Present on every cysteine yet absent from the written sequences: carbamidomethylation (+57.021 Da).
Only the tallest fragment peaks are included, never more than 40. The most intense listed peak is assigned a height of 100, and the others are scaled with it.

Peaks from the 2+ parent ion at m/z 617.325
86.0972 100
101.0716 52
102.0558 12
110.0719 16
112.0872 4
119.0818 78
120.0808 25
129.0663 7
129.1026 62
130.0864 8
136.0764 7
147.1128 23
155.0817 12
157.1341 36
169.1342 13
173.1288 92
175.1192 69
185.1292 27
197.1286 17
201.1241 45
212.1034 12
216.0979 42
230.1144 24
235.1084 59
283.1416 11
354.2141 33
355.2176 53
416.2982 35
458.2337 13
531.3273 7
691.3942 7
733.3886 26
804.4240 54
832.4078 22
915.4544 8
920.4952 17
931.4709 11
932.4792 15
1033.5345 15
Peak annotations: 86.0972: Imm-L/I | 101.0716: Imm-Q | 112.0872: Imm-R-NH3 | 129.1026: y_1-H2O | 130.0864: y_1-NH3 | 147.1128: y_1 | 173.1288: a_2 | 201.1241: b_2 | 416.2982: y_3 | 458.2337: y_8-NH3++ | 531.3273: y_4 | 733.3886: y_6 | 804.4240: y_7 | 915.4544: y_8-NH3 | 932.4792: y_8 | 1033.5345: y_9
First choice: SLTQASDDLRK
Confidence: very strong
Modified residues: none | Monoisotopic mass: 1232.6361 Da | Intensity explained: 48% | Backbone bonds with an ion: 7 of 10 | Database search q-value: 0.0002 | From protein: Protein TRIGALACTOSYLDIACYLGLYCEROL 2, chloroplastic (TGD2, Q9LTR2) | Location: 312-322 | Taxon: Arabidopsis thaliana | Stretches of unproven order: S1-L2, S6-D7, L9-R10

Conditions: Sample species: Arabidopsis thaliana. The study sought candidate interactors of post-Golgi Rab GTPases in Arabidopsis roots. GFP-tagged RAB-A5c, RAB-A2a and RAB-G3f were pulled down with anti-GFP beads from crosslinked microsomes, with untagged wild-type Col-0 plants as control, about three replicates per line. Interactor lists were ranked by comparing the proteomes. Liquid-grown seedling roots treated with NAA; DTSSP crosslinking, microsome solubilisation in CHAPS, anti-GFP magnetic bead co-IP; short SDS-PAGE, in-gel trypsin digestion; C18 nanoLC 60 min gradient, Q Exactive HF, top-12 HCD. Sample conditions: strain: Col-0; material: roots; treatment: naphthyl acetic acid; dose: 5 µM; time: 3 days after treatment (17 days growth); medium: 0.3x Murashige and Skoog, 1% sucrose, liquid; extract: anti-GFP co-immunoprecipitation of crosslinked microsomes. The sample was digested using trypsin.